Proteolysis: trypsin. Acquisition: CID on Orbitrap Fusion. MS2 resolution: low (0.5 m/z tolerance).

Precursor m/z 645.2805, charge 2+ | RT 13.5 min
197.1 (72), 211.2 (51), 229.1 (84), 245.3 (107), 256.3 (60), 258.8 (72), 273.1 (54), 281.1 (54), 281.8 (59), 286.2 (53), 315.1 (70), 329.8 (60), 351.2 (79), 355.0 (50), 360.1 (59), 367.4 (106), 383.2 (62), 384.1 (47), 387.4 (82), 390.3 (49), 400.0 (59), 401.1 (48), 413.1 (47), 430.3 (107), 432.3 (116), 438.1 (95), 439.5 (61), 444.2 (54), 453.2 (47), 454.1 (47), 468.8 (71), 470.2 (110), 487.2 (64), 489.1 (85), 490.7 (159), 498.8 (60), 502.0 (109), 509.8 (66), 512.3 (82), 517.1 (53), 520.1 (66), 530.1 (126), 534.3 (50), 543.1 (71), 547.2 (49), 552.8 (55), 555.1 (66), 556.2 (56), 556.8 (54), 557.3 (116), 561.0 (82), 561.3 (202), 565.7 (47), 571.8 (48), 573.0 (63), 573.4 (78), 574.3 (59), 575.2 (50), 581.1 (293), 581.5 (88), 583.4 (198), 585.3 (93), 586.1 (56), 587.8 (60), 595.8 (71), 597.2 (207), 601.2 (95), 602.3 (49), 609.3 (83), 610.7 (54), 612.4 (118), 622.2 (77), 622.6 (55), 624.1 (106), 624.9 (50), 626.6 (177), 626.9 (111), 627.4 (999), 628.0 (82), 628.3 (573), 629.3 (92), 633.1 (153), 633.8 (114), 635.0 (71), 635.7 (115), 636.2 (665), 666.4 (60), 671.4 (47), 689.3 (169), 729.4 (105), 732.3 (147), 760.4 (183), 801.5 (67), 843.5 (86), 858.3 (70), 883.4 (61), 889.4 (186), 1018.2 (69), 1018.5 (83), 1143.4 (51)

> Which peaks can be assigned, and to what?
432.3 is y3 +EQR; 561.3 is y4 +E; 689.3 is y5 +Q; 760.4 is y6 +A; 889.4 is y7 +E; 1018.5 is y8 +E; 530.1 is b5; 601.2 is b6 +A; 729.4 is b7 +Q; 858.3 is b8 +E; 286.2 is y2-NH3; 671.4 is y5-H2O; 383.2 is b4-H2O; 512.3 is b5-H2O; 636.2 is p-H2O²⁺; 602.3 is b6+i

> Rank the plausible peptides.
* AAEEEAQEEQR (confident, 99%)

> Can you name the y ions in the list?
y3, y4, y5, y6, y7 and y8.

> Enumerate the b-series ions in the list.
b5, b6, b7 and b8.